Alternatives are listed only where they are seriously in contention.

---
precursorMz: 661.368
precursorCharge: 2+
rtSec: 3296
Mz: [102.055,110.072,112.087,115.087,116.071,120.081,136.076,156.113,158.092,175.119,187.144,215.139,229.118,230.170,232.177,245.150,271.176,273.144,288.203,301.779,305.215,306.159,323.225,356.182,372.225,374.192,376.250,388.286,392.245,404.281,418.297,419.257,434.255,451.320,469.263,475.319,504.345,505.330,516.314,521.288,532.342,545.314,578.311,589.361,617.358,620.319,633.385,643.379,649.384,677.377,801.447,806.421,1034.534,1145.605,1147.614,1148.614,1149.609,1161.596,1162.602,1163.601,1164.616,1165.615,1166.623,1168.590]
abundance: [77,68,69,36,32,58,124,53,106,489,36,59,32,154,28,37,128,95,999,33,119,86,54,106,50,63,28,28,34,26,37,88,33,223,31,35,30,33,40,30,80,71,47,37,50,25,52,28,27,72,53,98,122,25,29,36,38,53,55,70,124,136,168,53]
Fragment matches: 102.055 imm(E); 112.087 imm(R-NH3); 158.092 y1-NH3+; 175.119 y1+; 229.118 int. VE; 271.176 y2-NH3+; 288.203 y2+; 305.215 tag ion; 392.245 b1+; 516.314 y4+; 521.288 b2+; 578.311 b3+; 649.384 a4+; 677.377 b4+; 801.447 y7+; 806.421 b5+; 1034.534 b7+; 1147.614 b8+; 1148.614 b8+ 13C; 1149.609 b8+ 13C2
Interpretation: [+304.2071]-SEGVELDLR [99%]
Mods: a TMTpro tag on the N-terminus | Monoisotopic mass: 1320.7210 Da | Share of listed intensity explained: 49% | Cleavages seen: 7 of 8 | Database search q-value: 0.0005 | Measured neutral mass: 1320.721 Da | Residues the ladder does not order: L6-D7

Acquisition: Sample origin: Arabidopsis thaliana. Conditions of this sample: material: seedlings; medium: MS solid medium. The peptides come from proteins digested with trypsin. Recorded with HCD fragmentation (instrument: Q Exactive HF).